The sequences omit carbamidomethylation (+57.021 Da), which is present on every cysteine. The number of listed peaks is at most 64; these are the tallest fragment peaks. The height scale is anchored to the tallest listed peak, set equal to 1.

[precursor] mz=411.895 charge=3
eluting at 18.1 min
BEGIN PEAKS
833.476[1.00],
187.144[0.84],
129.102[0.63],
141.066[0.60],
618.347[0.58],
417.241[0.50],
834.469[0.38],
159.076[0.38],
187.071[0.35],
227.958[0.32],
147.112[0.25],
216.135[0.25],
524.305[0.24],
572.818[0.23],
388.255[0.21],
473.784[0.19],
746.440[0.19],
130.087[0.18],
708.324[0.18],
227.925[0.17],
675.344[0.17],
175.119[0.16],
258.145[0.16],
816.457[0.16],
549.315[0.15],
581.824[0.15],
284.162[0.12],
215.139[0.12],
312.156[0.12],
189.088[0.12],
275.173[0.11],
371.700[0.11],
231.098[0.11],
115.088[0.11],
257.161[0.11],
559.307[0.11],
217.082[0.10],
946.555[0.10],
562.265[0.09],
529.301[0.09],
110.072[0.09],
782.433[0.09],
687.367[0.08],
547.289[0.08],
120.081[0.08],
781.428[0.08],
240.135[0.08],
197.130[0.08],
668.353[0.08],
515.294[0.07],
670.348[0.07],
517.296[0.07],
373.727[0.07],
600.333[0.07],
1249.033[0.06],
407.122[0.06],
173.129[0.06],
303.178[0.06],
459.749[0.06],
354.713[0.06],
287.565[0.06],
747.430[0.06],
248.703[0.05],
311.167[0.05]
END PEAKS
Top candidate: ADTISKTELQK
Probability correct: 99%
Monoisotopic mass: 1232.6612 Da
Intensity explained: 64%
Bond coverage: 10 of 10
Peak identities: 129.10 is y1-H2O, 130.09 is y1-NH3, 147.11 is y1, 159.08 is a2, 187.07 is b2, 187.14 is TI-CO internal, 189.09 is DT-CO internal, 197.13 is TI-H2O internal, 215.14 is TI internal, 216.14 is SK internal, 217.08 is DT internal, 231.10 is TE internal, 257.16 is y2-H2O, 258.15 is y2-NH3, 275.17 is y2, 373.73 is y6++, 388.26 is y3, 417.24 is y7++, 473.78 is y8++, 515.29 is y9-H2O++, 517.30 is y4, 524.31 is y9++, 572.82 is y10-H2O++, 581.82 is y10++, 600.33 is y5-H2O, 618.35 is y5, 746.44 is y6, 816.46 is y7-NH3, 833.48 is y7, 946.56 is y8

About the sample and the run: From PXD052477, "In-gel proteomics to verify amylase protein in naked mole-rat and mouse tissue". The study covers Mus musculus and Heterocephalus glaber. Sample details: extract: in-gel tryptic digest. Proteolytic enzyme: trypsin. The peptide ions were fragmented by HCD; the mass spectrometer was Orbitrap Exploris 480.